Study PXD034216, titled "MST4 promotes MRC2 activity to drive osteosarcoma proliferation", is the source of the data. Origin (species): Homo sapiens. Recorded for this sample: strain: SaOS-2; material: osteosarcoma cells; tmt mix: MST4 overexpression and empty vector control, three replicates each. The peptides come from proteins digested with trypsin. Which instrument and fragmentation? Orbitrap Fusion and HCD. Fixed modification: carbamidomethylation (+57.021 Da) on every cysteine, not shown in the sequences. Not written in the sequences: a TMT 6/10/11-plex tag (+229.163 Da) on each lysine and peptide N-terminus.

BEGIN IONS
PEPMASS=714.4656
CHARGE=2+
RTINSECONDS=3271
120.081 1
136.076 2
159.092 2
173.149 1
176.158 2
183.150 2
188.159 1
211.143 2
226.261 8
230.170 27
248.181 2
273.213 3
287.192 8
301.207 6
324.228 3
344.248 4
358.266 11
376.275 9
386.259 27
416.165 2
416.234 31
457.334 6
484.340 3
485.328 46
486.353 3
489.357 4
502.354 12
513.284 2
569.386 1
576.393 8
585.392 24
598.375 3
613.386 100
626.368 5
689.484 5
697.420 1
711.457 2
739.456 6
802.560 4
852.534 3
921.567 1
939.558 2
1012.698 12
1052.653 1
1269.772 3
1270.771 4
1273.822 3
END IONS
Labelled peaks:
y1 +K 376.275
y2 +L 489.357
y3 +S 576.393
y4 +I 689.484
y5 +L 802.560
y7 +PI 1012.698
b1 +A 301.207
b2 +D 416.234
b3 +P 513.284
b4 +I 626.368
b5 +L 739.456
b6 +I 852.534
b7 +S 939.558
b8 +L 1052.653
y1-H2O 358.266
b7-H2O 921.567
a1 273.213
a4 598.375
a5 711.457
int(PIL) 324.228
intact tag 230.170
Candidate: ADPILISLK
Assignment confidence: 0.99
Elemental formula: C61[13C]8H120N12[15N]2O17
Theoretical neutral mass: 1426.9165 Da
Share of listed intensity explained: 36%
Bonds covered: 8 of 8
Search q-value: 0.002
Source protein: Coronin-1C (CORO1C, Q9ULV4)
Protein positions: 383-391
Taxon: Homo sapiens
Neutral mass: 1426.917 Da
Peptide ends: one end was not made by the enzyme